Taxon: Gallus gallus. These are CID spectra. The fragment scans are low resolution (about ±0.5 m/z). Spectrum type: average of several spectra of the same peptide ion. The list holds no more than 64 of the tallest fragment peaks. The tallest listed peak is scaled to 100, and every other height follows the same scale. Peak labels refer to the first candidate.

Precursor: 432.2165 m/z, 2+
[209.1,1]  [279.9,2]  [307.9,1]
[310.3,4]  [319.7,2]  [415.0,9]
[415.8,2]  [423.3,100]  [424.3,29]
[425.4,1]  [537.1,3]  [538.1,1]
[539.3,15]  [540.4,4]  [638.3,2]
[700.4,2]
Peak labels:
209.1	b2-NH3
310.3	y2
319.7	y5²⁺
423.3	parent-H2O²⁺
537.1	b5-NH3
538.1	b5-NH3 M+1
539.3	y4
540.4	y4 M+1
638.3	y5
Suggested sequence: QPVDNYK (confidence 99%)
PTMs: none
Theoretical neutral mass: 862.4185 Da
Explained intensity: 75%
Species: Gallus gallus
Order not shown by the fragments: Q1-P2, D4-N5, Y6-K7